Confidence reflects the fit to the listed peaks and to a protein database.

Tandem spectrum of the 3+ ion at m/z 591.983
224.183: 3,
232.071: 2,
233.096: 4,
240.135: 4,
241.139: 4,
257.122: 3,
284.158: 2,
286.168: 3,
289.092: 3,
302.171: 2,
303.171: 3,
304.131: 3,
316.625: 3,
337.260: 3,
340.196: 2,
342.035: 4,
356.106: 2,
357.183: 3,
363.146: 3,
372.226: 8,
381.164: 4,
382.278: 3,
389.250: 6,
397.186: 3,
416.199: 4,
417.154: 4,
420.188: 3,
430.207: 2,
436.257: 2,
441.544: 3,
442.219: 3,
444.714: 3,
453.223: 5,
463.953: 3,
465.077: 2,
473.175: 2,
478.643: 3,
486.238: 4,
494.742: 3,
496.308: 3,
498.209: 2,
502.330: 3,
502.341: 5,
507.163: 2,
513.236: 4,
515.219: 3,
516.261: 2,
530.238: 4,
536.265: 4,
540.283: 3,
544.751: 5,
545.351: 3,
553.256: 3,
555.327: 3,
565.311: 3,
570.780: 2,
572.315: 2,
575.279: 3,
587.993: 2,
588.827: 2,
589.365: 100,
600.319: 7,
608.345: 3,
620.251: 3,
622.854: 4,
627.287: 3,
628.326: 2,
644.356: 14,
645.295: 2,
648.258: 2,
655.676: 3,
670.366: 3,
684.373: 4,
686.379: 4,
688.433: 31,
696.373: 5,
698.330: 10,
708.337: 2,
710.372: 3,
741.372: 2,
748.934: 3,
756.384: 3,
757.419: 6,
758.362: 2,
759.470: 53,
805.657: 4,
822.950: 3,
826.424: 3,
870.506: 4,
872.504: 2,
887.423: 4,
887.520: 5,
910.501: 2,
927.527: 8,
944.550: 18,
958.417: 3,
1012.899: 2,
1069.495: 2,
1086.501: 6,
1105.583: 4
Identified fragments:
m/z 389.250: y3
m/z 502.330: y4
m/z 589.365: y5
m/z 688.433: y6
m/z 759.470: y7
m/z 887.520: y8
m/z 944.550: y9
m/z 757.419: y14^2+
m/z 486.238: b4
m/z 670.366: b6
m/z 887.423: b8
m/z 1086.501: b10
m/z 372.226: y3-17
m/z 870.506: y8-17
m/z 927.527: y9-17
m/z 684.373: y13-18^2+
m/z 1069.495: b10-17
m/z 233.096: a2
m/z 257.122: internal-GQA
m/z 284.158: internal-SIT-18
m/z 302.171: internal-SIT
m/z 417.154: internal-AC(+57.02)GQ
m/z 627.287: internal-PLAC(+57.02)GQ
Interpretation: MEKPLAC(+57.02)GQAVSITIR
Match confidence: 99%
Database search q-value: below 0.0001 | Measured neutral mass: 1772.927 Da | Order not shown by the fragments: M1-E2, K3-P4, L5-A6, T14-R16

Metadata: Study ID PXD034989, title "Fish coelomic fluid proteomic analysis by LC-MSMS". Proteins were proteolysed with trypsin. The measurements were made on timsTOF Pro.